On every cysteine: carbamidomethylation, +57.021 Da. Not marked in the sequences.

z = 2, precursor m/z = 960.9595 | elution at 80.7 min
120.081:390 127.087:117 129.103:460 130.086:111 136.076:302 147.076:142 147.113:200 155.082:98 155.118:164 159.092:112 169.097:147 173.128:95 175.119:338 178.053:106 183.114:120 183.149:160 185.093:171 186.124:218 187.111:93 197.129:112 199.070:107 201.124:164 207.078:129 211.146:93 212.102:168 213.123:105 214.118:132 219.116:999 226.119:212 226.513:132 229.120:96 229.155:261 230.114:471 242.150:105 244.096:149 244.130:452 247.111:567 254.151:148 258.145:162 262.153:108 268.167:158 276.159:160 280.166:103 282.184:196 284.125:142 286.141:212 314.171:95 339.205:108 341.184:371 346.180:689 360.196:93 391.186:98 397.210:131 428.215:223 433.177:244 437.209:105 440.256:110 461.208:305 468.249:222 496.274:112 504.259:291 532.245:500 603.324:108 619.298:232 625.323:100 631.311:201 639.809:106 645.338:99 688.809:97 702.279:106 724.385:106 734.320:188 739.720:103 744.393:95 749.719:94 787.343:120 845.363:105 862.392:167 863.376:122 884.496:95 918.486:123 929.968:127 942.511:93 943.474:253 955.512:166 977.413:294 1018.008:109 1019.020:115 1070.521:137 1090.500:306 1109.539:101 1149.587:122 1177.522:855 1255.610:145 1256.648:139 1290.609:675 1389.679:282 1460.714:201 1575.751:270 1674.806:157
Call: M[+15.9949]VVDAVLSLDQDDLDEK
Certainty: secure, 99%
Modifications: oxidation on M1 | Molecular formula: C80H133N19O33S | Monoisotopic mass: 1919.9034 Da | Precursor mass error: +0.6 ppm | Explained intensity: 50% | Bonds covered: 15 of 16 | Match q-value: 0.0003 | Neutral mass: 1919.904 Da | Stretches of unproven order: M1-V2
Peak labels: 129.103 [y1-H2O] | 130.086 [y1-NH3] | 147.113 [y1] | 173.128 [internal LS-CO] | 183.114 [b2-CH4SO] | 201.124 [internal LS] | 219.116 [a2] | 229.120 [internal LD] | 247.111 [b2] | 258.145 [y2-H2O] | 276.159 [y2] | 282.184 [b3-CH4SO] | 286.141 [internal VDA] | 314.171 [internal VVD] | 346.180 [b3] | 391.186 [y3] | 397.210 [b4-CH4SO] | 461.208 [b4] | 468.249 [b5-CH4SO] | 504.259 [y4] | 532.245 [b5] | 619.298 [y5] | 631.311 [b6] | 734.320 [y6] | 744.393 [b7] | 845.363 [y7-NH3] | 862.392 [y7] | 977.413 [y8] | 1090.500 [y9] | 1177.522 [y10] | 1290.609 [y11] | 1389.679 [y12] | 1460.714 [y13] | 1575.751 [y14] | 1674.806 [y15]

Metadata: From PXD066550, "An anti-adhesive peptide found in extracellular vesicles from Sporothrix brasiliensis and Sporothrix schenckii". The biological source of the sample is Sporothrix sp. Proteins were subjected to digestion with trypsin. Peptides were fragmented with HCD and the spectra were recorded on Orbitrap Exploris 480.